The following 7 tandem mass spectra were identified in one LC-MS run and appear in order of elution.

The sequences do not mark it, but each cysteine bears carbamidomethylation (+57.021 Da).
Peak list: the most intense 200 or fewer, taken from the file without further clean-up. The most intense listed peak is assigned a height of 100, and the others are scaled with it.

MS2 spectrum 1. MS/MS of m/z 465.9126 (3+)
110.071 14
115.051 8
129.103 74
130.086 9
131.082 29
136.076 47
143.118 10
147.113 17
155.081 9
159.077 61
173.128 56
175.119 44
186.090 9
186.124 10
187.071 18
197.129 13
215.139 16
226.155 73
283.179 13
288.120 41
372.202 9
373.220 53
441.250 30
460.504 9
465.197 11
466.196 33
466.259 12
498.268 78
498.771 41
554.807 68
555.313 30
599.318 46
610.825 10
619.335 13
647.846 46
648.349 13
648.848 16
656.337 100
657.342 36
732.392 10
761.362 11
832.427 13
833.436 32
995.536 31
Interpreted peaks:
- int. GG, 115.05
- a2, 131.08
- int. GP, 155.08
- b2, 159.08
- y1, 175.12
- int. KG, 186.12
- int. GE, 187.07
- int. PK, 226.16
- int. GPK, 283.18
- b3, 288.12
- y3, 373.22
- y8^2+, 441.25
- y10^2+, 498.27
- y10^2+ isotope, 498.77
- y11^2+, 554.81
- y11^2+ isotope, 555.31
- y5, 599.32
- y12-NH3^2+, 610.83
- y12^2+, 619.34
- y13^2+, 647.85
- y13^2+ isotope, 648.35
- y13^2+ 2nd isotope, 648.85
- y6, 656.34
- y6 isotope, 657.34
- y10, 995.54
Putative peptide: TGEIGGPKGPEPTR (almost certain, 99%)

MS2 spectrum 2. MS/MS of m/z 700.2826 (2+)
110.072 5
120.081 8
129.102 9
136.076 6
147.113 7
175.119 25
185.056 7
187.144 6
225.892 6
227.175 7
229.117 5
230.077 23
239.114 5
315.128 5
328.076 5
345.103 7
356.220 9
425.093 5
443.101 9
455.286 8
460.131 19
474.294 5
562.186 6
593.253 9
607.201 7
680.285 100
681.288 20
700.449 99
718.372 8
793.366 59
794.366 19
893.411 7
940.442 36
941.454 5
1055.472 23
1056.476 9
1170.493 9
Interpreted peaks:
- imm. F, 120.08
- y1, 175.12
- b2, 230.08
- b3-NH3, 328.08
- b3, 345.10
- b4-NH3, 443.10
- b4, 460.13
- y5, 593.25
- b5, 607.20
- y6, 680.29
- y6 isotope, 681.29
- y7, 793.37
- y7 isotope, 794.37
- y8, 940.44
- y8 isotope, 941.45
- y9, 1055.47
- y9 isotope, 1056.48
- y10, 1170.49
Putative peptide: DNDDFISSESDR (almost certain, 99%)

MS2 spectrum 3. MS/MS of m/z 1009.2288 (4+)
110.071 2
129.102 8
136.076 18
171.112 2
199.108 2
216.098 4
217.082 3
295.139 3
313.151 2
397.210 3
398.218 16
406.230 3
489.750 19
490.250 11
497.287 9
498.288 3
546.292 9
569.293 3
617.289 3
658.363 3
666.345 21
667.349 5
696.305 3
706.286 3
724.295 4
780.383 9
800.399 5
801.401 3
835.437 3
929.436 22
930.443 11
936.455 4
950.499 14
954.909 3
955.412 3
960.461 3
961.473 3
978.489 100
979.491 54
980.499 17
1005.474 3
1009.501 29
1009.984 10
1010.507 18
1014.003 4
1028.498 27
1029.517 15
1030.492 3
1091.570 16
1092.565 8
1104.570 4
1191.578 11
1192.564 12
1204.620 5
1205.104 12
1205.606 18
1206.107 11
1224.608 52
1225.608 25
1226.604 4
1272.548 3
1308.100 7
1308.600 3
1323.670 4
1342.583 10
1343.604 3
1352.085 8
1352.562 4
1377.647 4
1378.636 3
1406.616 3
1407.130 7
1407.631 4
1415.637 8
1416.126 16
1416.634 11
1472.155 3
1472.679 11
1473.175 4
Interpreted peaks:
- imm. H, 110.07
- y1-H2O, 129.10
- imm. Y, 136.08
- int. AV, 171.11
- int. PT, 199.11
- int. SQ, 216.10
- int. TD, 217.08
- int. PTN-H2O, 295.14
- int. PTN, 313.15
- b3, 398.22
- y4, 406.23
- y9^2+, 489.75
- y9^2+ isotope, 490.25
- b4, 497.29
- b4 isotope, 498.29
- y10^2+, 546.29
- y5, 569.29
- y6, 666.35
- y6 isotope, 667.35
- y7, 780.38
- b7, 800.40
- b7 isotope, 801.40
- b8, 929.44
- b8 isotope, 930.44
- b17^2+, 954.91
- b17^2+ isotope, 955.41
- y9-H2O, 960.46
- y9-H2O isotope, 961.47
- y9, 978.49
- y9 isotope, 979.49
- y9 2nd isotope, 980.50
- y19^2+, 1014.00
- b9, 1028.50
- y10, 1091.57
- y10 isotope, 1092.57
- b10, 1191.58
- b23^2+, 1272.55
- b24^2+, 1308.10
- b24^2+ isotope, 1308.60
- b25-H2O^2+, 1342.58
- b12, 1377.65
- b26-H2O^2+, 1406.62
- b26-NH3^2+, 1407.13
- b26-NH3^2+ isotope, 1407.63
- b26^2+, 1415.64
- b27^2+, 1472.16
Putative peptide: FIHVSTDEVYGETDEDAVVGNHEASQLLPTNPYSATK (almost certain, 99%)

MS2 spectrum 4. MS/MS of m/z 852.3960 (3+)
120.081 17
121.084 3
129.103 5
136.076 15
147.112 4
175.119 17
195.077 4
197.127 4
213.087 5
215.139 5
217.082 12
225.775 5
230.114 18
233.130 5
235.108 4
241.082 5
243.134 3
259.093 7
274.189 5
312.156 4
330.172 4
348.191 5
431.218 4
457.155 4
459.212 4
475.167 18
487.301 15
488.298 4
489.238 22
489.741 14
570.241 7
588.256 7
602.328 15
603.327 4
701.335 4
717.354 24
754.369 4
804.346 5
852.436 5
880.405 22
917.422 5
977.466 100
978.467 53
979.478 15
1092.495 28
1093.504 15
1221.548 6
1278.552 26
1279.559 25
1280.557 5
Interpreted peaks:
- imm. F, 120.08
- imm. F isotope, 121.08
- imm. Y, 136.08
- y1, 175.12
- int. LT-H2O, 197.13
- int. DP, 213.09
- int. LT, 215.14
- int. SE, 217.08
- int. TQ, 230.11
- int. SF, 235.11
- int. EE-H2O, 241.08
- int. EI, 243.13
- int. EE, 259.09
- y2, 274.19
- b3-H2O, 312.16
- b3, 330.17
- int. ISF, 348.19
- a4, 431.22
- b4, 459.21
- int. SEEE, 475.17
- y4, 487.30
- y8^2+, 489.24
- y8^2+ isotope, 489.74
- b5-H2O, 570.24
- b5, 588.26
- y5, 602.33
- y5 isotope, 603.33
- b6, 701.34
- y6, 717.35
- y7, 880.41
- b8-H2O, 917.42
- y8, 977.47
- y8 isotope, 978.47
- y8 2nd isotope, 979.48
- y9, 1092.50
- y9 isotope, 1093.50
- y10, 1221.55
- y11, 1278.55
- y11 isotope, 1279.56
- y11 2nd isotope, 1280.56
Putative peptide: ISEEEISFLTQGEDPYDDNVVR (almost certain, 99%)

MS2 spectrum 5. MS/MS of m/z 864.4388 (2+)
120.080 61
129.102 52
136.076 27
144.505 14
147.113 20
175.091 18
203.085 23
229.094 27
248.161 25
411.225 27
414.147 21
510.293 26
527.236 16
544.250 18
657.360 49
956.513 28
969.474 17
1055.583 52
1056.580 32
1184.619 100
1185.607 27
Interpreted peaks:
- imm. F, 120.08
- y1-H2O, 129.10
- imm. Y, 136.08
- y1, 147.11
- a2, 175.09
- b2, 203.09
- int. NN, 229.09
- y2, 248.16
- y3, 411.23
- b4-NH3, 414.15
- y4, 510.29
- b5-NH3, 527.24
- b5, 544.25
- y5, 657.36
- y8, 956.51
- y9, 1055.58
- y9 isotope, 1056.58
- y10, 1184.62
Putative peptide: MANNLEVDALFVYTK (almost certain, 99%)

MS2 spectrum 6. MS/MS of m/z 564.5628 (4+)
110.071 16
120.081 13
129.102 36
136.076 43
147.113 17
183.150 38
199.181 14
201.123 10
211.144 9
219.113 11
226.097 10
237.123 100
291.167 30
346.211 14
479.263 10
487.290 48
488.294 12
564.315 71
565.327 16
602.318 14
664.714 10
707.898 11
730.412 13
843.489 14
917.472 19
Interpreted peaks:
- imm. H, 110.07
- y1-H2O, 129.10
- imm. Y, 136.08
- y1, 147.11
- int. SL, 201.12
- a2, 237.12
- y3, 291.17
- int. DLIH, 479.26
- y5, 487.29
- y5 isotope, 488.29
- y6, 602.32
- y7, 730.41
- y8, 843.49
Putative peptide: TYDLIHVGAIESLIKDPVSGK (highly likely, 90%)

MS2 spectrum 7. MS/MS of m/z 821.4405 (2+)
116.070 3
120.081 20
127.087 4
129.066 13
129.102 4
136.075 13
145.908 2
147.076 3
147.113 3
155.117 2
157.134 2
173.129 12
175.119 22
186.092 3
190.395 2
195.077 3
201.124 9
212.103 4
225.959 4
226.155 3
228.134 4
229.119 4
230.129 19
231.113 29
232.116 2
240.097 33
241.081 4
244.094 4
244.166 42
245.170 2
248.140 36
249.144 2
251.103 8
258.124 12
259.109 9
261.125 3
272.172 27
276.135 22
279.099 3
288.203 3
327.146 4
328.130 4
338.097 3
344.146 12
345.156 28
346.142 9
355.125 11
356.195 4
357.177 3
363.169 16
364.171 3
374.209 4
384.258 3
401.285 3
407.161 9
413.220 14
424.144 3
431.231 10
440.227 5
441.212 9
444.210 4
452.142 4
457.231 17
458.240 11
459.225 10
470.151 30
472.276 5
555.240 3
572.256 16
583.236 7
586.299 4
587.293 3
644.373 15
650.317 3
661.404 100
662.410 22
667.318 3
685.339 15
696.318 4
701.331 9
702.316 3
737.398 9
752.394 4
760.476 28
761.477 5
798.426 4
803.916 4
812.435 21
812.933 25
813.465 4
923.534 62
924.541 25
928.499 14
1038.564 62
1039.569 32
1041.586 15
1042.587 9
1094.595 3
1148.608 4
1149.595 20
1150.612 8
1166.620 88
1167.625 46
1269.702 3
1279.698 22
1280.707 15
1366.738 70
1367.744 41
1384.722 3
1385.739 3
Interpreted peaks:
- imm. F, 120.08
- imm. Y, 136.08
- int. SI-CO, 173.13
- y1, 175.12
- int. SI, 201.12
- int. QD, 244.09
- a2, 248.14
- a2 isotope, 249.14
- int. DY-CO, 251.10
- b2-H2O, 258.12
- b2-NH3, 259.11
- int. PY, 261.13
- b2, 276.14
- int. DY, 279.10
- y2, 288.20
- b3-H2O, 345.16
- b3-NH3, 346.14
- int. IQD, 357.18
- b3, 363.17
- b3 isotope, 364.17
- int. PYL, 374.21
- y3-NH3, 384.26
- y3, 401.29
- int. SIQD, 444.21
- b4-H2O, 458.24
- b4-NH3, 459.23
- b5-H2O, 586.30
- y5-NH3, 644.37
- y5, 661.40
- y5 isotope, 662.41
- b6-H2O, 701.33
- b6-NH3, 702.32
- y6, 760.48
- y6 isotope, 761.48
- precursor-H2O^2+, 812.44
- precursor-H2O^2+ isotope, 812.93
- y7, 923.53
- y7 isotope, 924.54
- y8, 1038.56
- y8 isotope, 1039.57
- y9-H2O, 1148.61
- y9-NH3, 1149.60
- y9, 1166.62
- y9 isotope, 1167.63
- y10, 1279.70
- y10 isotope, 1280.71
- y11, 1366.74
- y11 isotope, 1367.74
Putative peptide: QFSIQDYVPYLIR (highly likely, 90%)

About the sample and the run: Sample: Solanum lycopersicum. Sample details: strain: Micro-Tom; material: stamens from 10 mm floral buds. Proteins were proteolysed with trypsin. MS used: Q Exactive.